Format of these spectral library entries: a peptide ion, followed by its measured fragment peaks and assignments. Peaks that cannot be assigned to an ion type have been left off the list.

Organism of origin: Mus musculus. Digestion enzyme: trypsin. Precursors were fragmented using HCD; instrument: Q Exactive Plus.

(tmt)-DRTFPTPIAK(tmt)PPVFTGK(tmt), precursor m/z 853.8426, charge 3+
1585.932 | 5% <b10>
1558.949 | 6% <a10 13C>
1557.947 | 5% <a10>
1228.685 | 9% <b9>
1200.687 | 5% <a9>
1157.651 | 4% <b8>
1129.654 | 5% <a8>
974.582 | 56% <y7>
956.572 | 3% <y7-H2O>
940.563 | 6% <b13 2+ 13C>
940.058 | 4% <b13 2+>
877.531 | 21% <y6>
848.170 | 14% <prec-NH3 3+>
842.501 | 6% <b11 2+ 13C>
841.997 | 4% <b11 2+>
793.473 | 49% <b10 2+>
785.463 | 10% <b10-NH3 2+ 13C>
784.963 | 9% <b10-NH3 2+>
749.412 | 3% <b4>
739.448 | 9% <y16 3+ 13C>
739.113 | 6% <y16 3+>
732.386 | 6% <b4-NH3>
701.943 | 5% <y9 2+>
681.410 | 29% <y4>
666.423 | 8% <y8 2+>
585.317 | 3% <b3-NH3>
579.329 | 3% <b8 2+>
534.343 | 19% <y3>
501.300 | 5% <b2>
487.796 | 30% <y7 2+>
441.247 | 3% <internal PPVF>
433.296 | 18% <y2>
429.302 | 3% <internal AK(tmt)>
376.274 | 8% <y1>
345.196 | 5% <b1>
294.180 | 5% <internal PPV>
230.169 | 100% <cleaved tag>
197.128 | 6% <internal PV>
169.133 | 6% <internal PV-CO>
120.081 | 5% <imm. F>
Estimated probability: 99%

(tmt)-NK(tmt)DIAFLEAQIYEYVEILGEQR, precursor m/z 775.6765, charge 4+
1389.803 | 3% <b8>
1106.577 | 9% <y9>
1000.612 | 6% <b5>
997.549 | 14% <b13 2+>
943.519 | 10% <y8>
933.525 | 6% <b12 2+ 13C>
933.026 | 3% <b12 2+>
851.999 | 28% <b11 2+ 13C>
851.497 | 17% <b11 2+>
844.448 | 25% <y7>
842.491 | 3% <b11-H2O 2+>
816.490 | 6% <b3>
794.956 | 80% <b10 2+>
730.926 | 41% <b9 2+>
715.407 | 21% <y6>
695.408 | 76% <b8 2+>
630.887 | 33% <b7 2+>
602.323 | 23% <y5>
574.346 | 52% <b6 2+>
500.812 | 21% <b5 2+>
489.240 | 49% <y4>
472.214 | 5% <y4-NH3>
465.294 | 13% <b4 2+>
432.218 | 3% <y3>
408.751 | 25% <b3 2+>
392.180 | 7% <internal EYV>
303.176 | 31% <y2>
293.112 | 21% <internal YE>
286.150 | 9% <y2-NH3>
265.117 | 12% <internal YE-CO>
263.139 | 4% <internal YV>
243.133 | 6% <internal LE>
235.143 | 11% <internal YV-CO>
230.170 | 15% <cleaved tag>
229.118 | 8% <internal DI>
200.102 | 9% <internal AQ>
175.118 | 23% <y1>
136.075 | 100% <imm. Y>
120.081 | 21% <imm. F>
102.055 | 10% <imm. E>
101.071 | 7% <imm. Q>
Estimated probability: 90%

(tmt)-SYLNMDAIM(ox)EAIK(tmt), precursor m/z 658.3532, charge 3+
1137.577 | 9% <b8>
1024.492 | 54% <b7>
996.498 | 5% <a7>
953.455 | 63% <b6>
936.433 | 4% <b6-NH3>
838.427 | 8% <b5>
836.473 | 11% <y5>
772.473 | 28% <y5-CH4SO>
707.390 | 59% <b4>
689.437 | 36% <y4>
679.392 | 3% <a4>
671.427 | 8% <y4-H2O>
593.347 | 34% <b3>
565.353 | 5% <a3>
560.395 | 46% <y3>
489.358 | 65% <y2>
480.264 | 29% <b2>
452.269 | 5% <a2>
390.168 | 3% <internal IM(ox)E>
376.274 | 100% <y1>
361.117 | 5% <internal NMD>
348.121 | 11% <internal M(ox)EA>
330.111 | 4% <internal M(ox)EA-H2O>
318.111 | 4% <internal MDA>
317.201 | 11% <b1>
277.084 | 24% <internal M(ox)E>
261.126 | 6% <internal IM(ox)>
259.074 | 12% <internal M(ox)E-H2O>
249.089 | 9% <internal M(ox)E-CO>
247.074 | 12% <internal MD>
246.090 | 6% <internal NM>
230.169 | 37% <cleaved tag>
185.128 | 3% <internal AI>
157.133 | 5% <internal AI-CO>
104.053 | 16% <imm. M>
Estimated probability: 99%

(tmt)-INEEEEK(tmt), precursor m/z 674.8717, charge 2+
1006.489 | 12% <y6>
973.464 | 5% <b6>
945.470 | 4% <a6>
844.425 | 7% <b5>
763.402 | 7% <y4>
715.382 | 7% <b4>
666.362 | 8% <prec-NH3 2+>
634.361 | 8% <y3>
586.339 | 8% <b3>
505.318 | 10% <y2>
457.297 | 8% <b2>
376.276 | 27% <y1>
343.254 | 17% <b1>
315.259 | 15% <a1>
230.170 | 100% <cleaved tag>
102.055 | 4% <imm. E>
Estimated probability: 95%
Could also be: (tmt)-LNEEEEK(tmt) - 5%